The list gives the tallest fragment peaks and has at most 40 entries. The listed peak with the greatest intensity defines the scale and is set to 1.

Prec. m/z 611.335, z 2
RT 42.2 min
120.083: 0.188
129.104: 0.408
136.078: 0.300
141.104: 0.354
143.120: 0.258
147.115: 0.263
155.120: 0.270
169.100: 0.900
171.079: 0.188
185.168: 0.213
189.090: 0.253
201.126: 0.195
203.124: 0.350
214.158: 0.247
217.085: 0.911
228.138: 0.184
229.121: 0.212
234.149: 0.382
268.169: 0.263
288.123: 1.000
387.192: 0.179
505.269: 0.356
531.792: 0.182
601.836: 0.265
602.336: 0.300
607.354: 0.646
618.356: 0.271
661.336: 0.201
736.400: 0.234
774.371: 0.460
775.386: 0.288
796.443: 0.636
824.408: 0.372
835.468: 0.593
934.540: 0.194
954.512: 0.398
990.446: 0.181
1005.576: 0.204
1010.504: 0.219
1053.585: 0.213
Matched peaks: 147.12 = y1+ +K; 234.15 = y2+ +S; 607.35 = y5+ +PYL; 736.40 = y6+ +E; 835.47 = y7+ +V; 934.54 = y8+ +V; 1005.58 = y9+ +A; 217.09 = b2+ +TD; 288.12 = b3+ +A; 387.19 = b4+ +V; 129.10 = y1-H2O+; 189.09 = a2+; 136.08 = Imm-Y
Interpretation: TDAVVEPYLSK
ID confidence: fairly confident, 90%
Alternatives: none found
PTMs: none
Chemical formula: C55H88N12O19
Calculated monoisotopic mass: 1220.6289 Da
Share of listed intensity explained: 41%
Bonds covered: 7 of 10
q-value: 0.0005
Protein match: Valine--tRNA ligase (valS, A0A291C1F8)
Position in protein: 352-362
Taxon: Brochothrix thermosphacta
Neutral mass: 1220.655 Da
Order not fixed by the main ion series: T1-D2, P7-L9

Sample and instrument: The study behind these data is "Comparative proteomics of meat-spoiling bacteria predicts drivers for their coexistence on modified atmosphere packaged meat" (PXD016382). Recorded for this sample: material: bacterial cells; medium: meat simulation medium; time: exponential growth phase. The sample was digested using trypsin. How were the spectra acquired? On Q Exactive HF-X, using HCD.